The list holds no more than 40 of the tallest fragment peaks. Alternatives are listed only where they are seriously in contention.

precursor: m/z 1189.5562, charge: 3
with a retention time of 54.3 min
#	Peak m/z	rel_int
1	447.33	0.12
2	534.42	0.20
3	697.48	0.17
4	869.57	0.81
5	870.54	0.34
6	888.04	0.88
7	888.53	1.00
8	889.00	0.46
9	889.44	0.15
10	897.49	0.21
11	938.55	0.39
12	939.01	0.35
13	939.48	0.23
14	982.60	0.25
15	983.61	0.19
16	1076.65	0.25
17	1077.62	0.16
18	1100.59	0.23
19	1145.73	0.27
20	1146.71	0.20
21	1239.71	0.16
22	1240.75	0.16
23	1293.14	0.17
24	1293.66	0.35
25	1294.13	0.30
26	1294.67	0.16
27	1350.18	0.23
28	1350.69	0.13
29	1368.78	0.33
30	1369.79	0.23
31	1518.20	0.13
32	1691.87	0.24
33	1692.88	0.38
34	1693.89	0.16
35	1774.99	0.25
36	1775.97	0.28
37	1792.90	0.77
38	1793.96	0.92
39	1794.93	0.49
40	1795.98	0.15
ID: [TMT6plex]-LQAQDSGFYEC[Carbamidomethyl]YTPSTDTQYLGN[Deamidated]YSAK[TMT6plex]
Estimated confidence: very likely
Lower-ranked matches: -
Modified residues: a TMT 6/10/11-plex tag on the N-terminus, carbamidomethylation on C11, deamidation on N23 and a TMT 6/10/11-plex tag on K27 | Order taken from the database: L1-F8, C11-Y12, P14-Q19, G22-N23, A26-K27
Ion assignments: 447.33 y2; 534.42 y3; 697.48 y4; 869.57 y6; 870.54 y6 13C; 888.04 y14^2; 938.55 y15^2; 982.60 y7; 983.61 y7 13C; 1076.65 b8; 1077.62 b8 13C; 1145.73 y8; 1146.71 y8 13C; 1239.71 b9; 1240.75 b9 13C; 1293.14 b20^2; 1350.69 b10-H2O; 1368.78 b10; 1369.79 b10 13C; 1691.87 b12; 1774.99 y14; 1775.97 y14 13C; 1792.90 b13; 1793.96 b13 13C

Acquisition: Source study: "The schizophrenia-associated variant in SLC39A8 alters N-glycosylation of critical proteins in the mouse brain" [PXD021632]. Conditions of this sample: organism: Mus musculus; material: cerebral cortex; time: adult; extract: N-glycopeptides (HILIC and multi-lectin enrichment, PNGase F deglycosylated); fraction: 8. Protease for the digest: trypsin. The instrument in this experiment was Orbitrap Fusion Lumos; ions were fragmented by CID. Fragment masses are of low resolution, good to about 0.5 m/z.